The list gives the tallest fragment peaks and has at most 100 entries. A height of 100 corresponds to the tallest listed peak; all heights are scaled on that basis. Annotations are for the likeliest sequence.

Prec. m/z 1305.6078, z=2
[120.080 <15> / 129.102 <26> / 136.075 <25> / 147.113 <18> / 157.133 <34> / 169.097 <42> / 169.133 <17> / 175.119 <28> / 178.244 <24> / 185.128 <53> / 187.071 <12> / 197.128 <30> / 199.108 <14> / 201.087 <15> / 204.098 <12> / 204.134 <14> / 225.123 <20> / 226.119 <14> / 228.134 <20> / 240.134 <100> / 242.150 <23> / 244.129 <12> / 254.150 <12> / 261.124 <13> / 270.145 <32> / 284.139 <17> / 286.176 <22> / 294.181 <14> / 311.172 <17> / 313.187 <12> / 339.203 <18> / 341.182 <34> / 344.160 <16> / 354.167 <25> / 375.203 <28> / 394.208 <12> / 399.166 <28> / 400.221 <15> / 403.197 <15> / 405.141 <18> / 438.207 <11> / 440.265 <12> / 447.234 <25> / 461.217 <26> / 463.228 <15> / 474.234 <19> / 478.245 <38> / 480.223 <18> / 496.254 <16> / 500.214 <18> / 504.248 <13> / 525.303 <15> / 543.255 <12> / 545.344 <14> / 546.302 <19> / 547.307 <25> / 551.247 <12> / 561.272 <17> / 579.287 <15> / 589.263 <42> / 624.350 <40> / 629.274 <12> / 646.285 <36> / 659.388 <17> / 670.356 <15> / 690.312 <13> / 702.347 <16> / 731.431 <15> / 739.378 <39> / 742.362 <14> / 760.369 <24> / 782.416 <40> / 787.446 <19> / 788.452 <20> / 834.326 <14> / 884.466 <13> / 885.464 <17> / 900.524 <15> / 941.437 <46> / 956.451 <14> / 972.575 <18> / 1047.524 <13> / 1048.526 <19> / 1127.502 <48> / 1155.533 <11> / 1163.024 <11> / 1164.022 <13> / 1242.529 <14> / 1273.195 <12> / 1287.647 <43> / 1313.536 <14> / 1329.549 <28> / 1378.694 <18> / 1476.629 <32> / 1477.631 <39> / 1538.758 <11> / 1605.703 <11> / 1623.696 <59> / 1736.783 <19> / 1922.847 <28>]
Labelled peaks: 147.113: y1 +K | 294.181: y2 +F | 1127.502: y9 | 1242.529: y10 +D | 1329.549: y11 +S | 1476.629: y12 +F | 1623.696: y13 +F | 1736.783: y14 +I | 1922.847: y16 +GE | 1163.024: y20++ | 185.128: b2 +AI | 286.176: b3 +T | 525.303: b6 +PAA | 129.102: y1-H2O | 670.356: b7-H2O | 157.133: a2 | 240.134: PAA internal | 270.145: TPA internal | 341.182: TPAA internal | 403.197: PAAY internal | 589.263: PAAYGE internal | 120.080: imm F | 136.075: imm Y | 1477.631: y12 iso1
Peptide candidates:
* AITPAAYGEIFFSDSDSDDKWFK 99%
Chemical formula: C121H168N26O39; Calculated mass: 2609.1962 Da; Matched intensity: 34%; Cleavages seen: 12 of 22; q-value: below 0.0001; Residues the ladder does not order: A1-I2, P4-A6, G8-E9, S15-W21

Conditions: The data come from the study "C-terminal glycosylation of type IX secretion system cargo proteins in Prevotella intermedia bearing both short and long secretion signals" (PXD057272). The sample was sourced from Prevotella intermedia ATCC 25611 = DSM 20706. Sample details: strain: ATCC 25611; medium: brain-heart infusion and tryptic soy broth with hemin, vitamin K and cysteine; time: 24 h growth. The enzyme used for digestion was trypsin. Spectrometer: Orbitrap Fusion Lumos.